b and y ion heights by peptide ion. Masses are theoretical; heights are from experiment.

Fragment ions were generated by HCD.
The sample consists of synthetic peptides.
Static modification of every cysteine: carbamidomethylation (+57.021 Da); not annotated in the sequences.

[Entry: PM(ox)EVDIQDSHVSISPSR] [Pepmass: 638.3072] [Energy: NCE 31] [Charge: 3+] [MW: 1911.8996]
	175.119	160 y1
	245.095	426 b2
	262.151	34 y2
	359.204	131 y3
	374.138	177 b3
	441.743	133 y8(2+)
	446.236	327 y4
	473.206	120 b4
	485.259	346 y9(2+)
	542.773	63 y10(2+)
	559.320	183 y5
	584.751	344 b10(2+)
	588.233	153 b5
	606.802	137 y11(2+)
	634.285	112 b11(2+)
	646.352	1000 y6
	663.344	246 y12(2+)
	677.801	85 b12(2+)
	701.317	61 b6
	720.857	298 y13(2+)
	745.420	446 y7
	770.392	338 y14(2+)
	834.913	397 y15(2+)
	882.479	87 y8
	908.431	199 y16(2+)
	944.403	84 b8
	969.511	107 y9
	1084.538	97 y10
	1212.597	64 y11

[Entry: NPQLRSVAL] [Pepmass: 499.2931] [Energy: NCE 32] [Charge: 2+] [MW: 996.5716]
	132.102	810 y1
	203.139	630 y2
	212.103	74 b2
	302.207	5 y3
	305.177	27 b5(2+)
	340.162	125 b3
	348.693	67 b6(2+)
	393.745	10 y7(2+)
	398.227	47 b7(2+)
	442.272	944 y8(2+)
	453.246	21 b4
	545.341	363 y5
	609.347	73 b5
	658.425	1000 y6
	696.379	155 b6
	786.483	667 y7
	795.447	220 b7
	866.484	175 b8
	883.536	128 y8

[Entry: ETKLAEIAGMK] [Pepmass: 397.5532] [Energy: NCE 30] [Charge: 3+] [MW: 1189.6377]
	147.113	393 y1
	203.610	38 y4(2+)
	278.153	163 y2
	335.175	455 y3
	359.193	8 b3
	406.212	1000 y4
	472.277	33 b4
	519.296	256 y5
	543.314	13 b5
	648.339	56 y6
	672.356	84 b6
	719.376	43 y7
	832.460	40 y8

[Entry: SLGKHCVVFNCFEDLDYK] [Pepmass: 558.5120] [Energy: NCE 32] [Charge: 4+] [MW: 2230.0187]
	147.113	343 y1
	201.123	383 b2
	258.145	48 b3
	262.153	31 b5(2+)
	310.176	794 y2
	381.531	147 b10(3+)
	391.703	70 b7(2+)
	425.203	284 y3
	434.874	42 b11(3+)
	441.237	328 b8(2+)
	514.771	421 b9(2+)
	538.287	309 y4
	571.792	606 b10(2+)
	651.808	449 b11(2+)
	653.314	651 y5
	683.329	35 b6
	782.357	1000 y6
	881.466	171 b8
	929.425	208 y7
	1028.535	54 b9

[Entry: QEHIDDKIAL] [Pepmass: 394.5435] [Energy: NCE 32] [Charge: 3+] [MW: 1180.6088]
	132.102	1000 y1
	203.139	340 y2
	394.232	128 y7(2+)
	395.167	171 b3
	674.372	98 y6
	738.305	274 b6

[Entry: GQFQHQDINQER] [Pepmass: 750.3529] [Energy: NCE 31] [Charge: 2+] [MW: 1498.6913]
	175.119	209 y1
	186.087	493 b2
	304.162	50 y2
	333.156	189 b3
	432.220	45 y3
	461.214	34 b4
	520.249	673 y8(2+)
	546.263	202 y4
	584.279	106 y9(2+)
	598.273	178 b5
	657.813	422 y10(2+)
	659.347	406 y5
	721.842	40 y11(2+)
	726.332	138 b6
	774.374	502 y6
	841.359	121 b7
	902.433	833 y7
	954.443	59 b8
	1039.492	1000 y8
	1068.486	94 b9
	1167.550	207 y9
	1314.619	131 y10

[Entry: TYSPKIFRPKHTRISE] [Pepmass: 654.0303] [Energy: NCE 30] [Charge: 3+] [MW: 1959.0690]
	148.060	107 y1
	265.118	375 b2
	352.150	126 b3
	497.279	42 b8(2+)
	562.320	32 y9(2+)
	635.854	148 y10(2+)
	692.396	287 y11(2+)
	742.384	18 y6
	756.444	173 y12(2+)
	804.970	1000 y13(2+)
	848.486	989 y14(2+)
	930.018	80 y15(2+)
	967.532	47 y8